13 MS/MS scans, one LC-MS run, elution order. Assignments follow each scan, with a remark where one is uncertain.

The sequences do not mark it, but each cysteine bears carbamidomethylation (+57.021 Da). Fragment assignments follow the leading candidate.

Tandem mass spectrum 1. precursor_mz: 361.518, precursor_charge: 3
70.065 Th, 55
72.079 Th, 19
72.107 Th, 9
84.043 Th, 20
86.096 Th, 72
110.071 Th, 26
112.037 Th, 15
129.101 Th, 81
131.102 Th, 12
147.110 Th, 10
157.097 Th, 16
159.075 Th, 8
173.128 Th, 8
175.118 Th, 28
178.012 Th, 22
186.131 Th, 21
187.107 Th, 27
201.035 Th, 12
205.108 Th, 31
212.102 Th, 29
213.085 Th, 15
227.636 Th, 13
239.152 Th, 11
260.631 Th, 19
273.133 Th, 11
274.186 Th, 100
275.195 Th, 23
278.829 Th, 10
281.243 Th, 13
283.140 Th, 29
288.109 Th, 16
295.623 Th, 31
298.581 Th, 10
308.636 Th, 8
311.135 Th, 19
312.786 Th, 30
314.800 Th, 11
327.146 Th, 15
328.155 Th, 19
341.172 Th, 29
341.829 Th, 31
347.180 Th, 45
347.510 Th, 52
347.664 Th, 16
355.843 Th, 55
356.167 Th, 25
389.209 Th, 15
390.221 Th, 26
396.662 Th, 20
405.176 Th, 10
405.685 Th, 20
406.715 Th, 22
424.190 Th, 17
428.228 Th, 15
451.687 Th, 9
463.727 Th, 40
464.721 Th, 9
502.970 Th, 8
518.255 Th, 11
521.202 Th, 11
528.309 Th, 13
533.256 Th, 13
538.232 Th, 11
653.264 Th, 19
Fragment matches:
274.186: y2+
129.101: a1+
86.096: immonium L/I
355.843: precursor-NH3+++
463.727: y7++
283.140: b4++
175.118: y1+
110.071: immonium H
84.043: immonium E-H2O
396.662: b6-NH3++
72.079: immonium V
328.155: y5++
157.097: b1+
347.664: b5++
389.209: y3+
428.228: b3+
518.255: y4+
538.232: int. DRHE
405.176: b6++
Candidates, best first:
- [Carbamyl]-IDRHEDVR - moderate, 75%
- none of these - very low, 25%

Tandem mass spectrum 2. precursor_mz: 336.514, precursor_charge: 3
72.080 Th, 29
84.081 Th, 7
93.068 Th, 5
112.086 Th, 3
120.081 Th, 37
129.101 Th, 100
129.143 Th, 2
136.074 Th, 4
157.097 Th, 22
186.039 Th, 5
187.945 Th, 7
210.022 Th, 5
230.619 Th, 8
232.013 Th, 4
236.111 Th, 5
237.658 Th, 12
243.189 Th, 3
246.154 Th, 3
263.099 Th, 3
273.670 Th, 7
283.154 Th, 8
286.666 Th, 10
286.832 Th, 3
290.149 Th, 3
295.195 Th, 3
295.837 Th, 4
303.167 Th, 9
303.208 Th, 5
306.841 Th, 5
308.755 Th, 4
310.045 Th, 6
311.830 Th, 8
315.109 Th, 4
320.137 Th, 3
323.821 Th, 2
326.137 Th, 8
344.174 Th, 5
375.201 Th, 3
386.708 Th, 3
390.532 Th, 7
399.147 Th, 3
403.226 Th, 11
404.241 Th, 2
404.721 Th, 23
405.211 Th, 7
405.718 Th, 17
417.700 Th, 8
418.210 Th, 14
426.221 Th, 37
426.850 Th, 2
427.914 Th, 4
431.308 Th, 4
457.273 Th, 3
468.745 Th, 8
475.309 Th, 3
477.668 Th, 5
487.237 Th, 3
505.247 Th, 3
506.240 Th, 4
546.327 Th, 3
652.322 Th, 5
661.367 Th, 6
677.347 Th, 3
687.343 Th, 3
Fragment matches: -
Candidates, best first: not identified

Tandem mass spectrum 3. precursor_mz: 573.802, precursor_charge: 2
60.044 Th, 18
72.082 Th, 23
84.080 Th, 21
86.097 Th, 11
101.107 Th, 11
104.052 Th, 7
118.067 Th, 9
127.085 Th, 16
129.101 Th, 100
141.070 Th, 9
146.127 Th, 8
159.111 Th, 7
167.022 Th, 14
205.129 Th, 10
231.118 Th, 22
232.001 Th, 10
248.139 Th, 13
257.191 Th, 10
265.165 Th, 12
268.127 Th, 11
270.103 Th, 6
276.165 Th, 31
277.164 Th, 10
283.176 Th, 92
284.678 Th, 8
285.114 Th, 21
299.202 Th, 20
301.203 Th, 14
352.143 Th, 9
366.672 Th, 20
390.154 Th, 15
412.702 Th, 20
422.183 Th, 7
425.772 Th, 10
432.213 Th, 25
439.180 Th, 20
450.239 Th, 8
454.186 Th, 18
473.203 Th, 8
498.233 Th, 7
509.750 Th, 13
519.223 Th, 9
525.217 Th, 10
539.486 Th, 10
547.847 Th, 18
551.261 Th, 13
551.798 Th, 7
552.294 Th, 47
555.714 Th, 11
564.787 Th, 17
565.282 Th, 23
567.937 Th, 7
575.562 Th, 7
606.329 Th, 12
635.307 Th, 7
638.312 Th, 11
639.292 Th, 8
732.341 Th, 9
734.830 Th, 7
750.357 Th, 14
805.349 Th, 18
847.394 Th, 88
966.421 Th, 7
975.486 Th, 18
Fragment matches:
283.176: b2-NH3+
847.394: y7+
276.165: y2+
72.082: immonium V
565.282: precursor-NH3++
84.080: immonium K-NH3
366.672: y6-H2O++
564.787: precursor-H2O++
509.750: y8++
101.107: a1+
519.223: y4-NH3+
104.052: immonium M
Candidates, best first:
- KK[Carbamyl]PDVMETR - moderate, 75%
- K[Carbamyl]KPDVMETR - very low, 10%
The doubt is over which residue is modified.

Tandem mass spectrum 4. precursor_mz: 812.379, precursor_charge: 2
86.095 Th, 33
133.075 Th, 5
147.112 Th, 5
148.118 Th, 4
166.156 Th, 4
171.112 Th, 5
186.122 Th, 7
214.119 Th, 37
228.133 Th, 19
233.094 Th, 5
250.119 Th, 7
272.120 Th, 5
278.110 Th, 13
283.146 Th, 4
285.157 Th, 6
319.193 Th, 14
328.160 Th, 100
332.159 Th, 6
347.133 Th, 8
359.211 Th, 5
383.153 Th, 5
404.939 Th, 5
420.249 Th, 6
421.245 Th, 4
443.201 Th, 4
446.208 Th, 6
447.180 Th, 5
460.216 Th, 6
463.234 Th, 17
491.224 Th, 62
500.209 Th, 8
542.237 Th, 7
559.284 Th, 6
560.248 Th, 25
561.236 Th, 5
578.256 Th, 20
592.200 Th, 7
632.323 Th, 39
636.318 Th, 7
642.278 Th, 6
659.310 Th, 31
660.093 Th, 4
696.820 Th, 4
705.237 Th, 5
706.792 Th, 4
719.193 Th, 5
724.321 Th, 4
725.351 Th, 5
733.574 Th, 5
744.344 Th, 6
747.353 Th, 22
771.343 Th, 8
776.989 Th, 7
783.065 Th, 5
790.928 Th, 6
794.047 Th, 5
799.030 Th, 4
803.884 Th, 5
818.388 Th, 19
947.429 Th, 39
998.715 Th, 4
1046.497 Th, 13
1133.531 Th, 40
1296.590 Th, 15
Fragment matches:
328.160: b3+
491.224: b4+
1133.531: y11+
947.429: y9+
632.323: y6+
214.119: b2+
86.095: immonium L/I
659.310: b6-H2O+
560.248: b5-H2O+
747.353: y7+
578.256: b5+
228.133: int. IN
818.388: y8+
1296.590: y12+
319.193: y3+
1046.497: y10+
186.122: a2+
420.249: y4+
147.112: y1+
696.820: y13-H2O++
Candidates, best first:
- [Carbamyl]-GINYSVEADPDTTAK - high, 90%
PTMs: carbamylation on the N-terminus
Elemental formula: C68H106N18O28

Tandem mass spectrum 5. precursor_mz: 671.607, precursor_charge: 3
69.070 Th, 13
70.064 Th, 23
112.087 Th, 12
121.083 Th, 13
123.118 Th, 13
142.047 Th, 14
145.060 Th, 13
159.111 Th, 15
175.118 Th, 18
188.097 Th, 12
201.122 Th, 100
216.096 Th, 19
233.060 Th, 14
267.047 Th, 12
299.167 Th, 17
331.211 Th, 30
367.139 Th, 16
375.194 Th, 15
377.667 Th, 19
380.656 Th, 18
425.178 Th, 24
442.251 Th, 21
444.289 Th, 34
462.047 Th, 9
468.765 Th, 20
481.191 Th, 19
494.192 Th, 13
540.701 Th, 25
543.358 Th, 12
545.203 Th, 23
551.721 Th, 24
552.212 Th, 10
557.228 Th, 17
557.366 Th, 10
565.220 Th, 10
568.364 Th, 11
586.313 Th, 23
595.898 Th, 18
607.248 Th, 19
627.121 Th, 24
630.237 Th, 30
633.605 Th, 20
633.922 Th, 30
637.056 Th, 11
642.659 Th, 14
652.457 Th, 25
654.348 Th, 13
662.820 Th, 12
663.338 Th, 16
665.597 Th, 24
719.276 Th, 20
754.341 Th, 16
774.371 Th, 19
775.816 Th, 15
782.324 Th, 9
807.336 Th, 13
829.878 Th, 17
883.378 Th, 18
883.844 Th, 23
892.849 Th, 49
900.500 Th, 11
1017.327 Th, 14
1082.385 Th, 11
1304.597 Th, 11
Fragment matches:
201.122: a2+
892.849: y16++
665.597: precursor-H2O+++
883.844: y16-H2O++
377.667: y6++
175.118: y1+
883.378: y7+
299.167: int. GGAI
754.341: y6+
375.194: y3+
1017.327: b10+
807.336: y15-H2O++
112.087: immonium R-NH3
Candidates, best first:
- DLDGTYEGGAIEYSEAER, carrying a calcium ion in place of two protons (+37.947 Da) at an undetermined site - low, 40%
- none of these - low, 60%

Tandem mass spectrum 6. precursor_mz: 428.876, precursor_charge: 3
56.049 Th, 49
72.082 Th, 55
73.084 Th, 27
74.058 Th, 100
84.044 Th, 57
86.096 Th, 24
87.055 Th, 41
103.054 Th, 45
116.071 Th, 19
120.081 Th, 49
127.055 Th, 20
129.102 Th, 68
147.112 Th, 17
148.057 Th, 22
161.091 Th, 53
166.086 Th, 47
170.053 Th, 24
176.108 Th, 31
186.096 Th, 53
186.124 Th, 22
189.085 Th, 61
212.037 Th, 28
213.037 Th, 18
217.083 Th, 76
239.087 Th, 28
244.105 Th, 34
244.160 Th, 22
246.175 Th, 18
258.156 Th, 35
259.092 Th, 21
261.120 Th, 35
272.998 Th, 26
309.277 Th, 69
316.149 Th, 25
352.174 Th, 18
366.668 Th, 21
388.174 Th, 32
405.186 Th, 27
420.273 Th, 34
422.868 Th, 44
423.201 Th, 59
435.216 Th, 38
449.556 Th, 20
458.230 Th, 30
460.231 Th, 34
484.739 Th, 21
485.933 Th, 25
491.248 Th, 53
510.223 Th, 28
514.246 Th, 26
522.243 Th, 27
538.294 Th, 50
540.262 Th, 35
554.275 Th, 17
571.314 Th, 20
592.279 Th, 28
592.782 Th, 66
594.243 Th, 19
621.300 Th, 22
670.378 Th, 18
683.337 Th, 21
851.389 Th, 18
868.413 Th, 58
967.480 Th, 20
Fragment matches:
74.058: y1++
129.102: y1-H2O+
189.085: b2+
423.201: precursor-NH3+++
868.413: y7+
84.044: immonium E-H2O
72.082: immonium V
491.248: y4+
161.091: a2+
120.081: immonium F
422.868: precursor-H2O+++
592.279: y10++
316.149: int. SEV
967.480: y8+
851.389: y7-NH3+
352.174: y6-H2O++
147.112: y1+
Candidates, best first:
- TSEVFT[Dehydrated]FDTQK - moderate, 75%
- none of these - very low, 25%

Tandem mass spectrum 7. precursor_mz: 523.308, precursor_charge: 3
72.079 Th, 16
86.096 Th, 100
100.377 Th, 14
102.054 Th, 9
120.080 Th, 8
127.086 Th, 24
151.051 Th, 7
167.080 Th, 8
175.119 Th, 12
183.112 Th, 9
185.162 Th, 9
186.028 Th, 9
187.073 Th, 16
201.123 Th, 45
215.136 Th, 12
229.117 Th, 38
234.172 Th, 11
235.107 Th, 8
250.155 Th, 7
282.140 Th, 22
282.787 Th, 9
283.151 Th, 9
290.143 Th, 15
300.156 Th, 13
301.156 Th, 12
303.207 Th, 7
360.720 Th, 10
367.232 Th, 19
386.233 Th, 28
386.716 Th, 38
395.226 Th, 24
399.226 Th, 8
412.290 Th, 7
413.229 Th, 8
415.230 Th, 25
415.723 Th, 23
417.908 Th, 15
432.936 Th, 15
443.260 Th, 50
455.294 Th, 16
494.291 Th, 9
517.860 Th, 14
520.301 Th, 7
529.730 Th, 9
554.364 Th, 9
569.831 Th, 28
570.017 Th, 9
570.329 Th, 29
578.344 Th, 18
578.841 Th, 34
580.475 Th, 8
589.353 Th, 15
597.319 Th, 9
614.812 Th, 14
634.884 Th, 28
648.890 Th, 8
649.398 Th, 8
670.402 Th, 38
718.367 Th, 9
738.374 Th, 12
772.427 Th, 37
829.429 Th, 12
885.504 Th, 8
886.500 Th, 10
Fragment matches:
86.096: immonium L/I
443.260: y8++
201.123: a2+
386.716: y7++
670.402: y12++
229.117: b2+
772.427: y7+
570.329: y5-H2O+
569.831: y10-NH3++
634.884: y11++
395.226: b4-H2O+
282.140: b3-H2O+
578.344: y10++
72.079: immonium V
455.294: int. AIVK[Carbamyl]
300.156: b3+
175.119: y1+
102.054: a1+
494.291: b5-H2O+
885.504: y8+
520.301: y9-NH3++
Candidates, best first:
- EVAIVK[Carbamyl]LPSGEVKR - low, 40%
- none of these - low, 60%

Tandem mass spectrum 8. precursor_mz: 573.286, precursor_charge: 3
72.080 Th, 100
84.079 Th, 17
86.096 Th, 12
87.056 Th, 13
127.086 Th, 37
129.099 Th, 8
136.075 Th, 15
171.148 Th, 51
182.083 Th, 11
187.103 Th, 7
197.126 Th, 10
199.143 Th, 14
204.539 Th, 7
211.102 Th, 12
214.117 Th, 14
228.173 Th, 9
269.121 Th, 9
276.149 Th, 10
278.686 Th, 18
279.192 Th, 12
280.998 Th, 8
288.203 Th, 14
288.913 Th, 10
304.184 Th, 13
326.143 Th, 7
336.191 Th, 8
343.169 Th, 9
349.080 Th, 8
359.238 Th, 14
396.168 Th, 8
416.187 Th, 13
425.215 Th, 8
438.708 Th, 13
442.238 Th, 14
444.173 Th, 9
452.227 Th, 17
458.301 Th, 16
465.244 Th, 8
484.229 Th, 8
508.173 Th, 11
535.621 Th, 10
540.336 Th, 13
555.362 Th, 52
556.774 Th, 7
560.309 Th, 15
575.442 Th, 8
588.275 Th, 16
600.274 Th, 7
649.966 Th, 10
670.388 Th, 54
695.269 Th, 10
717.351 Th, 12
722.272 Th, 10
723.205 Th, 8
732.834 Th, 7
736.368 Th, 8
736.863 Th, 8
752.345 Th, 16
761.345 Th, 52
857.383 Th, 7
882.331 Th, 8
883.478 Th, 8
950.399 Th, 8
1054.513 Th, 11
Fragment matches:
72.080: immonium V
670.388: y6+
555.362: y5+
458.301: y4+
588.275: b5-NH3+
136.075: immonium Y
288.203: y2+
442.238: b4+
359.238: y3+
87.056: immonium N
86.096: immonium L/I
343.169: b3+
444.173: int. DDNV
425.215: b4-NH3+
736.863: y13-NH3++
883.478: y8+
736.368: y13-H2O++
326.143: b3-NH3+
Candidates, best first:
- GK[Carbamyl]NVYDDNVDPVALR - low, 55%
- [Carbamyl]-GKNVYDDNVDPVALR - very low, 35%
The doubt is over which residue is modified.

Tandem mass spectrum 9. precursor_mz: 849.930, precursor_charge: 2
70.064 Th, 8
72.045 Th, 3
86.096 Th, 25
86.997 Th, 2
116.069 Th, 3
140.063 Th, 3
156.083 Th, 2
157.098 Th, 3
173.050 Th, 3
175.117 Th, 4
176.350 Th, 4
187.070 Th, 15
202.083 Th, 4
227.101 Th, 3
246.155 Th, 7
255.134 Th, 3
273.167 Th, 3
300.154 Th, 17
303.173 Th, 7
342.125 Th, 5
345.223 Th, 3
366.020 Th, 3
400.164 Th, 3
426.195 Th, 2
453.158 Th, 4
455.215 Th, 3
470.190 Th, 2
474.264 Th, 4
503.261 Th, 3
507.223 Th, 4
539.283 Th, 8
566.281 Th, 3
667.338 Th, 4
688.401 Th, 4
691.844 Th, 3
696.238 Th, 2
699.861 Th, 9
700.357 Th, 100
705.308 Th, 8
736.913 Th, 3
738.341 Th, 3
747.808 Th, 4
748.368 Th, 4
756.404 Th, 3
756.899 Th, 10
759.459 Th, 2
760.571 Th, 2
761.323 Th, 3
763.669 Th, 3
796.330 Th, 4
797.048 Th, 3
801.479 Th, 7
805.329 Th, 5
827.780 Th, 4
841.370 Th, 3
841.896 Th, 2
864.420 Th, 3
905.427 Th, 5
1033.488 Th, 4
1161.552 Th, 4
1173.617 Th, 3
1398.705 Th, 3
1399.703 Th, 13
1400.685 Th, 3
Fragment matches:
700.357: y12++
86.096: immonium L/I
300.154: b3+
187.070: b2+
1399.703: y12+
756.899: y13++
70.064: immonium P
801.479: y7+
246.155: y2+
688.401: y6+
474.264: y4+
175.117: y1+
227.101: int. PE
691.844: y12-NH3++
1173.617: y10+
345.223: y3+
455.215: int. LPED
470.190: int. PEDQ
Candidates, best first:
- DALPEDQQ[Deamidated]LTLEVAR - low, 50%
- DALPEDQ[Deamidated]QLTLEVAR - low, 45%
The doubt is over which residue is modified.

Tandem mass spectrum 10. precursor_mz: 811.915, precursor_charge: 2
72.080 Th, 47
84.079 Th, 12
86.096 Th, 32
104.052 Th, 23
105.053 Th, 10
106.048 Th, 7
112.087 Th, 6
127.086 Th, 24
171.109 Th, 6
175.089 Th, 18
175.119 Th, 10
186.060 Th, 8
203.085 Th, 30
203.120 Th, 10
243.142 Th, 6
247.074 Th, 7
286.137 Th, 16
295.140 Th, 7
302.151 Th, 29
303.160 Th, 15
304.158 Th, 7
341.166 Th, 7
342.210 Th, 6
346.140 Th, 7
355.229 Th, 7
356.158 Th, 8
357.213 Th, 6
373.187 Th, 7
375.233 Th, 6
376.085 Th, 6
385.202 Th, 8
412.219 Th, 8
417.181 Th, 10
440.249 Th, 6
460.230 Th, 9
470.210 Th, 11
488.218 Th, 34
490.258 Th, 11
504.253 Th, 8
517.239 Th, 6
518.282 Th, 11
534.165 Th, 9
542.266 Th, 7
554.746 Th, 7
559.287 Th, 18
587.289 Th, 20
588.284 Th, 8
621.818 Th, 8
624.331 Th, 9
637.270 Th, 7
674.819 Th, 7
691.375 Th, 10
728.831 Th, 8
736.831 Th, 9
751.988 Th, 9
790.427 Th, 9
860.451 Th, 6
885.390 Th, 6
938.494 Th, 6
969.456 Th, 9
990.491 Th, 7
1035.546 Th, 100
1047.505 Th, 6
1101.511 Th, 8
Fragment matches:
1035.546: y9+
72.080: immonium V
488.218: b5+
86.096: immonium L/I
203.085: b2+
302.151: b3+
104.052: immonium M
587.289: b6+
175.089: a2+
559.287: y10-NH3++
470.210: b5-H2O+
518.282: y9++
490.258: y4+
175.119: y1+
417.181: int. MVAD
373.187: b4+
375.233: y3+
112.087: immonium R-NH3
938.494: y8+
Candidates, best first:
- AMVADVPTFSIDTVR selected as M+1 - very high, 99%
PTMs: none
Elemental formula: C71H116N18O23S

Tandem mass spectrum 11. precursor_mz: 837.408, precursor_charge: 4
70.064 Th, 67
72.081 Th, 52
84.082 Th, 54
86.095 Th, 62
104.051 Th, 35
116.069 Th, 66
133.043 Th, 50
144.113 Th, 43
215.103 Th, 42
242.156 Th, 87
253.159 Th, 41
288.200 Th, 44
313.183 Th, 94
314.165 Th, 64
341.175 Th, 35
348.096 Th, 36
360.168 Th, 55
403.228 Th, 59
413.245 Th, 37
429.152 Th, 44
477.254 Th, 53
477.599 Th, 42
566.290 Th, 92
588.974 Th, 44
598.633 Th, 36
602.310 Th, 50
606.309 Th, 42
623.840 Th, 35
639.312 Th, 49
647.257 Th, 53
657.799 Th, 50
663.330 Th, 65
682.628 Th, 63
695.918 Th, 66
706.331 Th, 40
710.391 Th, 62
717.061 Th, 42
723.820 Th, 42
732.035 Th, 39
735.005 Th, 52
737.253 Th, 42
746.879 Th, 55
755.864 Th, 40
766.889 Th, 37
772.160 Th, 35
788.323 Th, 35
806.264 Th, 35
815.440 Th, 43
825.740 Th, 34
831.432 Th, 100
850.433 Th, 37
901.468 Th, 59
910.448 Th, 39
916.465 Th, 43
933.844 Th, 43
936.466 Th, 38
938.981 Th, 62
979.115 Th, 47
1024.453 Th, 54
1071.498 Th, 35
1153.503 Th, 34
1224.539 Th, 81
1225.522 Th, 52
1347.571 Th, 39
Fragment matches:
313.183: b3+
566.290: y4+
1224.539: y10+
70.064: immonium P
86.095: immonium L/I
403.228: y3+
1024.453: y8+
72.081: immonium V
288.200: y2+
104.051: immonium M
1153.503: y9+
Candidates, best first:
- IQALGGVPHASMATLSDAATVEAEDEDVYDIR selected as M+2 - low, 60%
- none of these - low, 40%

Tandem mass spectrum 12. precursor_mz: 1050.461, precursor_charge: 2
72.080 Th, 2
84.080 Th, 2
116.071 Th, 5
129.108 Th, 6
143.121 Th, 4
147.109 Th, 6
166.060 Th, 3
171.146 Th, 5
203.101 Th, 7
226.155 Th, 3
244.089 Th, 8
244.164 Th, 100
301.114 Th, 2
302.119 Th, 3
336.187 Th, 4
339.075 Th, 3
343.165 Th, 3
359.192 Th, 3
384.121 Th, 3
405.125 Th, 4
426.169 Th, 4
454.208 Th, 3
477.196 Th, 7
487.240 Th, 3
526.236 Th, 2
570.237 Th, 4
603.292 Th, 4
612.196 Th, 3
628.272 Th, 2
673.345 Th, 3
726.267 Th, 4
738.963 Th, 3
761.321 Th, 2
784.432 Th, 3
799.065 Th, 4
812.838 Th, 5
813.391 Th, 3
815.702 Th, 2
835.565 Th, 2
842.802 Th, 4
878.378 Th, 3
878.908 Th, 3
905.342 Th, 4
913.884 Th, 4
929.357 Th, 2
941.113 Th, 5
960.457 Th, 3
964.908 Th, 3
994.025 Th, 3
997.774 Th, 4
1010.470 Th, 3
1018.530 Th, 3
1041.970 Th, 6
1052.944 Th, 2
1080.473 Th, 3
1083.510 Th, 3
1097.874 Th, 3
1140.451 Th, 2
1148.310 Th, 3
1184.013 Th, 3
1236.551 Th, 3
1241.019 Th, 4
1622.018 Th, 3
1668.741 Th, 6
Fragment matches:
244.164: y2+
1668.741: y14+
147.109: y1+
570.237: int. PELDD
960.457: y8+
813.391: y7+
226.155: y2-H2O+
964.908: y16++
359.192: y3+
761.321: b7+
1140.451: b10+
72.080: immonium V
301.114: b3+
84.080: immonium K-NH3
Candidates, best first:
- GNEMTEVIEDFPELDDPK with a sodium ion in place of a proton (+21.982 Da); the site is not settled - low, 40%
- none of these - low, 60%

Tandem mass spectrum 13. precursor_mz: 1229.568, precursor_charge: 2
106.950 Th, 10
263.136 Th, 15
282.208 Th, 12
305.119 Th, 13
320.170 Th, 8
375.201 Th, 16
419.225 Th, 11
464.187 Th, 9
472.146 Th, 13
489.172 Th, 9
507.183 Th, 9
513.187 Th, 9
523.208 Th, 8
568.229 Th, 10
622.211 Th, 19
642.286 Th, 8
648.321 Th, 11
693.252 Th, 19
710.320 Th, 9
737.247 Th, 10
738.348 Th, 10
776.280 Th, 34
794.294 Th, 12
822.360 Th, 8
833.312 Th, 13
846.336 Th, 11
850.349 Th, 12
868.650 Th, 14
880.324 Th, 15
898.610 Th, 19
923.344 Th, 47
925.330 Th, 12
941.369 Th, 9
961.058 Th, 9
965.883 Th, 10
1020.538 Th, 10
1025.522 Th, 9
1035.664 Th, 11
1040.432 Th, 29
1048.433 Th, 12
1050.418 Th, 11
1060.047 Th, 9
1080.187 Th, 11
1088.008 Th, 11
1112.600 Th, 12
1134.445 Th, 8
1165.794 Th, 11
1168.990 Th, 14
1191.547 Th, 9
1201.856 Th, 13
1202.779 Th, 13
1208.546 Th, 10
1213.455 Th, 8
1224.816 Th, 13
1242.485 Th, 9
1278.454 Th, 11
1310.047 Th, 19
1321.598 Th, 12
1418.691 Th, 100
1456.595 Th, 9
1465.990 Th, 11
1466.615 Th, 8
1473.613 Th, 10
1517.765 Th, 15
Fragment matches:
1418.691: y13+
923.344: b8-H2O+
776.280: b7-H2O+
1040.432: b9+
693.252: b6+
622.211: b5+
375.201: y3+
1517.765: y14+
305.119: b2+
794.294: b7+
1208.546: y11+
507.183: b4+
489.172: b4-H2O+
941.369: b8+
1191.547: y11-NH3+
Candidates, best first:
- [Carbamyl]-FNSDDATFVPISAFEGDNIAER - low, 40%
- none of these - low, 60%

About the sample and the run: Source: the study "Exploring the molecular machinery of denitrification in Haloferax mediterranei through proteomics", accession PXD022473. Sample source (organism): Haloferax mediterranei ATCC 33500. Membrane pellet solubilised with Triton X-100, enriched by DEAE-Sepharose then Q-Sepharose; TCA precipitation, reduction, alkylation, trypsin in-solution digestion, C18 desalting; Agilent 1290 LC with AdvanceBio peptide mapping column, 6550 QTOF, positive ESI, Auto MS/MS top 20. The digesting enzyme was trypsin. Peptide fragmentation: CID.